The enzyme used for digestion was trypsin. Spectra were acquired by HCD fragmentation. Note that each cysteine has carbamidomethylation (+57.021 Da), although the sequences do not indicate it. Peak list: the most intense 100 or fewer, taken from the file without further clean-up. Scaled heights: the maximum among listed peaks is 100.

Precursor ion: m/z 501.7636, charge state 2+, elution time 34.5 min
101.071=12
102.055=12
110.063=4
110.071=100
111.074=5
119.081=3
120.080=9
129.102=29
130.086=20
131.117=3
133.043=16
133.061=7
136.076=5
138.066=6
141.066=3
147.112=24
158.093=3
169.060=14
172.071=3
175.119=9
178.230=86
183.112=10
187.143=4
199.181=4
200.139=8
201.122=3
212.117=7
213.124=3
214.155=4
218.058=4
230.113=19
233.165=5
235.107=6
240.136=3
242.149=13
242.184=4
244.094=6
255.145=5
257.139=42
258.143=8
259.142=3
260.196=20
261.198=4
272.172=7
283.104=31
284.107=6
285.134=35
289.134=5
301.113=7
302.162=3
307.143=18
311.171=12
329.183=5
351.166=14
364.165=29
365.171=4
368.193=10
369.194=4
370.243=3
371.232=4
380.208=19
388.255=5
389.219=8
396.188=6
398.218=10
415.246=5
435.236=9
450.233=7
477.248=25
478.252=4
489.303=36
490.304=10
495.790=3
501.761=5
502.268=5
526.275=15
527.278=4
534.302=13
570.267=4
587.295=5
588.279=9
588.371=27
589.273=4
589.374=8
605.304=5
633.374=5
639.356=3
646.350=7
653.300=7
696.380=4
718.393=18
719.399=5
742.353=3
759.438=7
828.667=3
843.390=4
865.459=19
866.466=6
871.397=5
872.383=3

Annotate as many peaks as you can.
y1 +K 147.112
y2 +C 307.143
y3 +G 364.165
y4 +L 477.248
y5 +Q 605.304
y6 +L 718.393
y7 +F 865.459
b2 +HF 285.134
b3 +L 398.218
b4 +Q 526.275
b5 +L 639.356
b6 +G 696.380
y1-H2O 129.102
y1-NH3 130.086
y2-H2O 289.134
y5-NH3 588.279
b3-H2O 380.208
a2 257.139
precursor++ 501.761
int. FLQ 389.219
imm. Q 101.071
imm. H 110.071
imm. F 120.080
imm. C(cam) 133.043
imm. H isotope 111.074
a2 isotope 258.143
y3 isotope 365.171
y4 isotope 478.252
b4 isotope 527.278
y6 isotope 719.399
y7 isotope 866.466

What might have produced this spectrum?
HFLQLGCK [99%]
Likely also present: EGNIVTQIK (2+), giving y2 260.196, b3 301.113, y3 388.255, y4 489.303, y5 588.371